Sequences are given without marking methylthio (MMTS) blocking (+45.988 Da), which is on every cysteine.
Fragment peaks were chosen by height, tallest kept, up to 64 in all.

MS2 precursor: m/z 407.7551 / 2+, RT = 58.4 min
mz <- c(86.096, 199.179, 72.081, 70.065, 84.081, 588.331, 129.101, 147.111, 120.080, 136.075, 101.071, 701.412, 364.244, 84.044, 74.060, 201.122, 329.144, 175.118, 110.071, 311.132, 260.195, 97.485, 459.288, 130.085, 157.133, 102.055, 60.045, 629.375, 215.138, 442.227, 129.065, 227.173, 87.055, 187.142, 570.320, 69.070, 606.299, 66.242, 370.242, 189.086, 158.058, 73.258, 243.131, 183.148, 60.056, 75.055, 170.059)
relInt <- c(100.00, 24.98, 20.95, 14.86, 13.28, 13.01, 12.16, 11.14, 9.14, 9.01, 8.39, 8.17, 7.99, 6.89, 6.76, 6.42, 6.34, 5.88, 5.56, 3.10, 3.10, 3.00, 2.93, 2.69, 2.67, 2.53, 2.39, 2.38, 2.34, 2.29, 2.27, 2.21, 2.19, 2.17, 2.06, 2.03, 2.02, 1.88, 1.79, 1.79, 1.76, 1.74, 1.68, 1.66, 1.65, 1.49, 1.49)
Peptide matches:
- ILEAQLK: fairly high
PTMs: none | Calculated monoisotopic mass: 813.4960 Da | Error: -0.4 ppm | Cleavages seen: 5 of 6 | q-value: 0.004 | Order not shown by the fragments: A4-Q5
Peak annotations:
84.044 → E-H2O immonium
84.081 → K-NH3 immonium
86.096 → L/I immonium
101.071 → Q immonium
102.055 → E immonium
129.101 → y1-H2O
130.085 → y1-NH3
147.111 → y1
199.179 → a2
215.138 → int. LE-CO
227.173 → b2
243.131 → int. LE
260.195 → y2
311.132 → int. EAQ-H2O
329.144 → int. EAQ
370.242 → y3-H2O
442.227 → int. LEAQ
459.288 → y4
570.320 → y5-H2O
588.331 → y5
701.412 → y6

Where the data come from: The analysed material came from Saccharomyces cerevisiae. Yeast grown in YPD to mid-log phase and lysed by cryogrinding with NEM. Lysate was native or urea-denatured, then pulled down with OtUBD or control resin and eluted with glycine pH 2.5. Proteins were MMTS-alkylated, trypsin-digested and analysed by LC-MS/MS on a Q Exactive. Recorded for this sample: material: whole cell lysate, affinity pulldown eluate; medium: YPD; time: mid-exponential phase. Peptides were produced with trypsin as the protease. MS/MS acquired on Q Exactive.